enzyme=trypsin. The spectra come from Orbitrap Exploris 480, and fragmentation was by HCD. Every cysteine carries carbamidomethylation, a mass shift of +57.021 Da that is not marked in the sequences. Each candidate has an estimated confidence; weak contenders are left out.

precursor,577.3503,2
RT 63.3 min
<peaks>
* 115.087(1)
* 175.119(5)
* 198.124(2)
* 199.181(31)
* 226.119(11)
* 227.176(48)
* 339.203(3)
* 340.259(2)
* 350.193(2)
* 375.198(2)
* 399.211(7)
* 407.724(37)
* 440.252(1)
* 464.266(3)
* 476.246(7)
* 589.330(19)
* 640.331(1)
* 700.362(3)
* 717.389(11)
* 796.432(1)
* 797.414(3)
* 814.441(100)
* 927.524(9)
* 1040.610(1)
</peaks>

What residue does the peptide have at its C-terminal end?
Arginine, written R.

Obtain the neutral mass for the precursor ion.
1152.686 Da, from (m/z − 1.00728) × 2.

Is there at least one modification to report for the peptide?
None to report.

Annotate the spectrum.
y1 +R = 175.119 | y3 +AE = 375.198 | y4 +T = 476.246 | y5 +L = 589.330 | y6 +Q = 717.389 | y7 +P = 814.441 | y7²⁺ = 407.724 | y8 +I = 927.524 | y8²⁺ = 464.266 | y9 +L = 1040.610 | b2 +LL = 227.176 | b3 +I = 340.259 | y6-NH3 = 700.362 | y6-H2O²⁺ = 350.193 | y7-H2O = 796.432 | y7-NH3 = 797.414 | y7-NH3²⁺ = 399.211 | a2 = 199.181 | internal PQ-CO = 198.124 | internal PQ = 226.119 | internal IPQ = 339.203 | internal PQLT = 440.252 | internal PQLTAE = 640.331

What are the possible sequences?
LLIPQLTAER
Match confidence: 0.99

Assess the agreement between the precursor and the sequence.
The error is -0.5 ppm relative to the theoretical m/z of 577.3506.

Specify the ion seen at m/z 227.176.
You are looking at b2 at m/z 227.176, which corresponds to the first 2 residues (LL), charge 1+.